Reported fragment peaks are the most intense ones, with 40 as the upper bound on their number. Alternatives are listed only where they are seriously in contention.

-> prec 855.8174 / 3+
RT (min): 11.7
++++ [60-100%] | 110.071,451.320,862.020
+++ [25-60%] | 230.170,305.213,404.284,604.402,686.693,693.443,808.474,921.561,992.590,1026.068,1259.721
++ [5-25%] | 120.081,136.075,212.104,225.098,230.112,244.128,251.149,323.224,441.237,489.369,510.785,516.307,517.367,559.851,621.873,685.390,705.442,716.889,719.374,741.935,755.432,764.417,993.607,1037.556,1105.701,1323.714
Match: [TMTpro]-VISTM[Oxidation]SVGIDHLALDEIK[TMTpro]
Reliability: 0.99
Mods: a TMTpro tag on the N-terminus, oxidation on M5 and a TMTpro tag on K18
Monoisotopic mass: 2564.4381 Da
Mass error: -3.0 ppm
Share of listed intensity explained: 57%
Cleavages seen: 10 of 17
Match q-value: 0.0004
Species: Homo sapiens
Measured neutral mass: 2564.430 Da
Assigned peaks: 451.320 -> y(1) | 693.443 -> y(3) | 808.474 -> y(4) | 921.561 -> y(5) | 992.590 -> y(6) | 621.873 -> y(8)^2 | 404.284 -> b(1) | 517.367 -> b(2) | 604.402 -> b(3) | 705.442 -> b(4) | 1323.714 -> b(10) | 755.432 -> y(11)-18^2 | 1259.721 -> b(10)-64 | 489.369 -> a(2) | 244.128 -> internal SVG | 251.149 -> internal HL | 110.071 -> imm H | 305.213 -> whole tag

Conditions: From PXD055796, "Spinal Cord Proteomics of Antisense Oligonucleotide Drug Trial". This one is from Homo sapiens. Conditions of this sample: run type: fraction series; material: spinal cord tissue; extract: high-pH reversed-phase peptide fraction; fraction: 05. Digestion of the proteins employed trypsin. The measurements used Orbitrap Astral as the mass spectrometer and HCD for fragmentation.